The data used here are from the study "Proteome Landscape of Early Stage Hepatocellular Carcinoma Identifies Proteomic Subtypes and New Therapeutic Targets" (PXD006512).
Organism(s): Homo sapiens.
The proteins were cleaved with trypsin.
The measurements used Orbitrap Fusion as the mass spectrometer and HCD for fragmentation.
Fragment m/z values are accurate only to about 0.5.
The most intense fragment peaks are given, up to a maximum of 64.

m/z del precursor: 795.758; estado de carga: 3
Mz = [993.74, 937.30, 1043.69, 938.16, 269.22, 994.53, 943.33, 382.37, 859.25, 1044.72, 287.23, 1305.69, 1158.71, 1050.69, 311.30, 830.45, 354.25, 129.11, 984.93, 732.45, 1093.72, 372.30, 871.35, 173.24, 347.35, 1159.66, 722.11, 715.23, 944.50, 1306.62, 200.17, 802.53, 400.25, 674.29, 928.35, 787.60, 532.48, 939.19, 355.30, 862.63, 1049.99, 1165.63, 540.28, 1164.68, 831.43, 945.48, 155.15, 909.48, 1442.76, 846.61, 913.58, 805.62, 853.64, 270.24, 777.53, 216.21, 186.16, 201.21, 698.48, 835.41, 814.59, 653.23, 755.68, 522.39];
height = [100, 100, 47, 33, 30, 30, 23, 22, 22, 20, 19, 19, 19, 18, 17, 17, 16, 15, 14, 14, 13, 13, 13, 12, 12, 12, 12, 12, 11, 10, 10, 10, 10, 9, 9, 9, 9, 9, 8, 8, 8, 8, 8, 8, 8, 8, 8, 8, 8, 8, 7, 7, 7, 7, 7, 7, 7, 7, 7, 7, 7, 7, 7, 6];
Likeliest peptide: AGASIIGVNC(cam)HFDPTISLK(cam)TVK, 70%
Precursor neutral mass: 2384.252 Da
What each peak is: 347.35 -> y3 +TVK, 732.45 -> y6 +SLK(cam), 1043.69 -> y9 +PTI, 522.39 -> y9²⁺, 1158.71 -> y10 +D, 1305.69 -> y11 +F, 653.23 -> y11²⁺, 1442.76 -> y12 +H, 722.11 -> y12²⁺, 859.25 -> y14²⁺ +NC(cam), 937.30 -> y16²⁺ +GV, 993.74 -> y17²⁺ +I, 1049.99 -> y18²⁺ +I, 1093.72 -> y19²⁺ +S, 129.11 -> b2 +AG, 200.17 -> b3 +A, 287.23 -> b4 +S, 400.25 -> b5 +I, 871.35 -> b17²⁺, 269.22 -> b4-H2O, 372.30 -> a5, 532.48 -> y4 or b11-NH3²⁺, 1044.72 -> y9+i, 1159.66 -> y10+i, 1306.62 -> y11+i